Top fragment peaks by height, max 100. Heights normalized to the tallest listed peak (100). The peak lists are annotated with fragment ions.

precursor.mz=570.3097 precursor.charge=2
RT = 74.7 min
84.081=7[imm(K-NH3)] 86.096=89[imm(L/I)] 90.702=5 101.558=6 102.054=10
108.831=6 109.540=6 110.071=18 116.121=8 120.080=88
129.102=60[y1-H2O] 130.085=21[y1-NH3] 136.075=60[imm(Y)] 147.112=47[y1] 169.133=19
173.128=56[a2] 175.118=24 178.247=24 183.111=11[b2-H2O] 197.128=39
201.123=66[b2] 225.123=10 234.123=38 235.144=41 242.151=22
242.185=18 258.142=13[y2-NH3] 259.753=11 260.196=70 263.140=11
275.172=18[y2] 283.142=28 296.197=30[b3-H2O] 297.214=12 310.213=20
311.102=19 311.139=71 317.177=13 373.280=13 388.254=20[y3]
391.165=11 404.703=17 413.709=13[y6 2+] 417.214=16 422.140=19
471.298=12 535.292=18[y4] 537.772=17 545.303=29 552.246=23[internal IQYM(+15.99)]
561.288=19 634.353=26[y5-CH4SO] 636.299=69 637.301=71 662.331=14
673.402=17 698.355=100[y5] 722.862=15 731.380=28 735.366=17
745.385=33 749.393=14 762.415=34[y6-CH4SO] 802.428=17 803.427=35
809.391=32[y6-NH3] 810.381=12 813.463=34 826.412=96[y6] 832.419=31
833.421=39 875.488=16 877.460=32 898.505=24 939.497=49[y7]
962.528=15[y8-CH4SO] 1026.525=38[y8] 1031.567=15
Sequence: LSIQYM(+15.99)IQK
Match confidence: 0.99
Precursor mass error: -0.7 ppm | Intensity explained: 42% | Bonds covered: 8 of 8 | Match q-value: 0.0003 | Observed mass: 1138.605 Da | Order not shown by the fragments: none

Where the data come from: Experimental condition: organism: Saccharomyces cerevisiae. Peptides were produced with trypsin as the protease. Precursors were fragmented using HCD.